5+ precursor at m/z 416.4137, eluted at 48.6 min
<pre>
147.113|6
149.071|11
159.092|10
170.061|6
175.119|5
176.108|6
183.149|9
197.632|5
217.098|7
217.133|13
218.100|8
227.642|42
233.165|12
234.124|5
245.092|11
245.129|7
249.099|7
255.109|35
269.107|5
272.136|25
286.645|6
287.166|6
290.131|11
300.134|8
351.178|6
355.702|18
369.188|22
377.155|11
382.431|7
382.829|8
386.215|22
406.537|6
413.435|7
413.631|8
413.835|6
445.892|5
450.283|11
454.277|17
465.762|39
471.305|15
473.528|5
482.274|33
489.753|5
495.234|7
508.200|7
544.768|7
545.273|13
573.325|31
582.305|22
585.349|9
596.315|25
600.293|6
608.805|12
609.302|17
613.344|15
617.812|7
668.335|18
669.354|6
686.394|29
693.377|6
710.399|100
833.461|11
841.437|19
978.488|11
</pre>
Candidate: DRPINFTQQHMPYFRK
Certainty: very strong
From protein: Sentrin-specific protease 1 (SENP1, Q9P0U3) | Location: 617-632 | Stretches of unproven order: D1-R2, F14-R15
Explained peaks:
147.113,y1
450.283,y3
613.344,y4
710.399,y5
355.702,y5^2
841.437,y6
489.753,y7^2
617.812,y9^2
668.335,y10^2
445.892,y10^3
272.136,b2
369.188,b3
482.274,b4
596.315,b5
217.133,y3-NH3^2
693.377,y5-NH3
545.273,y8-NH3^2
609.302,y9-NH3^2
255.109,b2-NH3
351.178,b3-H2O
454.277,a4
269.107,int(HM)
495.234,int(TQQH)
Likely also present: WMPFTNPARK (3+), giving y4 471.305, y5 585.349, y6 686.394, y7 833.461

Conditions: The specimen is from Homo sapiens. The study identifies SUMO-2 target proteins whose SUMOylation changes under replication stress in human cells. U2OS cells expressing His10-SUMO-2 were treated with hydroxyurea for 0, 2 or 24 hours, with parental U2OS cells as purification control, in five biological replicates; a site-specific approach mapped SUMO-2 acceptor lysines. The sample: strain: U2OS; treatment: untreated; time: 0 h; extract: His10-SUMO-2 conjugate purification (denaturing). Cleavage enzyme: trypsin. Fragmentation type: HCD.